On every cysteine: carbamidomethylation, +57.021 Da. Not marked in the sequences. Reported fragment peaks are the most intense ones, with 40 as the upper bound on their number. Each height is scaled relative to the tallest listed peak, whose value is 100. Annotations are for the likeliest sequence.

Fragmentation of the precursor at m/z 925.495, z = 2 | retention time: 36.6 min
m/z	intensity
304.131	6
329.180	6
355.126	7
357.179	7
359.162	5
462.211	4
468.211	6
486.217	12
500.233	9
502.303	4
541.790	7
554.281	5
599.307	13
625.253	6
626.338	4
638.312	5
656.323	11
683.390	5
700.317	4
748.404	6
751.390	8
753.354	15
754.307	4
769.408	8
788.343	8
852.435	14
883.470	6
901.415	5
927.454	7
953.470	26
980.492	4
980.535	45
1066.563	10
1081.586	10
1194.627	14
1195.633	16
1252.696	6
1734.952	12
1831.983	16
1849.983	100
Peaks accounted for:
- 329.180: a(4)
- 357.179: b(4)
- 468.211: b(5)-H2O
- 486.217: b(5)
- 599.307: b(6)
- 626.338: y(5)
- 638.312: b(7)-H2O
- 656.323: b(7)
- 751.390: b(8)-H2O
- 769.408: b(8)
- 852.435: b(9)-H2O
- 883.470: y(8)
- 980.535: y(9)
- 1081.586: y(10)
- 1734.952: y(17)
- 1849.983: p
Peptide: DAGLELGLTPSAVSHQVR (99%)
Mods: none
Monoisotopic mass: 1848.9694 Da
Share of listed intensity explained: 57%
Bond coverage: 9 of 17
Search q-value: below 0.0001
Organism: Caulobacter vibrioides
Neutral mass: 1848.975 Da
Residues whose order the peaks leave open: A2-L4, S11-V13, S14-R18

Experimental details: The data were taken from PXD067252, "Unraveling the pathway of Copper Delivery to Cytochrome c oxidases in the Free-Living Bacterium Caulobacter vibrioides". The analysed material came from Caulobacter vibrioides NA1000. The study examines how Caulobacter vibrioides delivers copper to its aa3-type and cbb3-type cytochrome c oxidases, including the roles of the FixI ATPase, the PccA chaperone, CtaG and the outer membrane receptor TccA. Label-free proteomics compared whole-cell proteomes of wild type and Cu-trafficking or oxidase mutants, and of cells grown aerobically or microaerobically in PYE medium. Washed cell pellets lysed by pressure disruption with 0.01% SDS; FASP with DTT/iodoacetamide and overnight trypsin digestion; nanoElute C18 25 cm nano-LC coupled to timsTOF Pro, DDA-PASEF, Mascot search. The proteins were cleaved with trypsin. MS used: timsTOF Pro.